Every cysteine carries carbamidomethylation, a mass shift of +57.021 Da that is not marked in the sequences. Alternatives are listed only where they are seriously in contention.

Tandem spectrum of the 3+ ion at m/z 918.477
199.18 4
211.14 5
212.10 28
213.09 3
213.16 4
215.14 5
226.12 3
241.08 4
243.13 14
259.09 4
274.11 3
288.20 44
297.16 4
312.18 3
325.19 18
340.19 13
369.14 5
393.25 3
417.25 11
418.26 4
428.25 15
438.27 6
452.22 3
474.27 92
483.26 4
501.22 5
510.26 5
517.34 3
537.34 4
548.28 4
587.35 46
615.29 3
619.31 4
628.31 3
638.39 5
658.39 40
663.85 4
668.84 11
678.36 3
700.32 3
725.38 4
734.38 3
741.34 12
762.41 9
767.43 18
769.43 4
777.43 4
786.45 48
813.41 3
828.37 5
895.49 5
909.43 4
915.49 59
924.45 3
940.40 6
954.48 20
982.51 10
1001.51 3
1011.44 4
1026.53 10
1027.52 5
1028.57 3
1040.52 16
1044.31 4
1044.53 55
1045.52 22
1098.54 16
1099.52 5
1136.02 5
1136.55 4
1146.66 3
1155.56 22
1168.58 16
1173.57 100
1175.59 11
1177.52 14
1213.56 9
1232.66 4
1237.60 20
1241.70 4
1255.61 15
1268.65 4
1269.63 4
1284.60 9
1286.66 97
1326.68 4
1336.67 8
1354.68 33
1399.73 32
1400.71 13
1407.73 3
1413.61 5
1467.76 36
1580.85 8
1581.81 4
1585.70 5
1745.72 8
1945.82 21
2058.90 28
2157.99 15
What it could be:
#1 GKLEPLEGASGESVILEEEQAIGELR (confidence 0.99)
Backbone bonds with an ion: 18 of 25
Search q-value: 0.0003
Measured neutral mass: 2752.409 Da
Order not fixed by the main ion series: G1-E4, P5-L6, G8-A9, G11-E12, L25-R26
Matched peaks: 211.14 int(PL); 213.16 int(VI); 215.14 int(LE-CO); 241.08 int(EE-H2O); 243.13 int(LE); 259.09 int(EE); 274.11 int(SGE); 288.20 y(2); 340.19 int(LEP); 417.25 y(3); 428.25 b(4); 474.27 y(4); 501.22 int(LEEE); 587.35 y(5); 619.31 b(13)-H2O++; 628.31 b(13)++; 638.39 b(6); 658.39 y(6); 668.84 b(14)-H2O++; 725.38 b(15)-H2O++; 734.38 b(15)++; 767.43 b(7); 769.43 y(7)-NH3; 786.45 y(7); 895.49 b(9); 915.49 y(8); 982.51 b(10); 1026.53 y(9)-H2O; 1027.52 y(9)-NH3; 1044.53 y(9); 1155.56 y(10)-H2O; 1168.58 b(12); 1173.57 y(10); 1237.60 b(13)-H2O; 1255.61 b(13); 1268.65 y(11)-H2O; 1269.63 y(11)-NH3; 1286.66 y(11); 1336.67 b(14)-H2O; 1354.68 b(14); 1399.73 y(12); 1467.76 b(15); 1580.85 b(16)

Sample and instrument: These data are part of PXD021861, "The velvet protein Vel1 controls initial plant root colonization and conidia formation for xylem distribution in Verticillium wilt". The sample analysed here came from Verticillium dahliae JR2. The digestion used trypsin. The mass spectrometer was Q Exactive HF. Fragment m/z values are singly charged equivalents where a charge could be assigned, and as recorded otherwise.